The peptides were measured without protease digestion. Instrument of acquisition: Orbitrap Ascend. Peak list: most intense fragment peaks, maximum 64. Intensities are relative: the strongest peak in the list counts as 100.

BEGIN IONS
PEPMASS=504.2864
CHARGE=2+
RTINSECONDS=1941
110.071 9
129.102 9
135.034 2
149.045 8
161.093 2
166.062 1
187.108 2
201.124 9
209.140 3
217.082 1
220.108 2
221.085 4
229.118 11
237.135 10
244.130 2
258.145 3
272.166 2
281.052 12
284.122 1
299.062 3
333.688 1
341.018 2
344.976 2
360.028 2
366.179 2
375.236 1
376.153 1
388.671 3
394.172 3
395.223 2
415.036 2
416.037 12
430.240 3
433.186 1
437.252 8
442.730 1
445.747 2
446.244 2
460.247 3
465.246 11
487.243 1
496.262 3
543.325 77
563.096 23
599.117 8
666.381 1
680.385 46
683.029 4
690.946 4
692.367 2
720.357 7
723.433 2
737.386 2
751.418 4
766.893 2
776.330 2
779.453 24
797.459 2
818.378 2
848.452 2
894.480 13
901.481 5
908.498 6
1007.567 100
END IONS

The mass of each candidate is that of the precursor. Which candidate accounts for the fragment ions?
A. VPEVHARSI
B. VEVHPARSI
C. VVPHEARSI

Choose B, VEVHPARSI. b and y ions matched in the spectrum: 3 for A, 9 for B and 3 for C.

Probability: 0.99
Assignments:
ion	m/z
immonium H	110.071
a2	201.124
int. VH-CO	209.140
b2	229.118
int. VH	237.135
y5 2+	272.166
int. EVH	366.179
y3	375.236
b7 2+	395.223
a4	437.252
y8-H2O 2+	445.747
b4	465.246
y5	543.325
y6	680.385
y7	779.453
y8	908.498
precursor	1007.567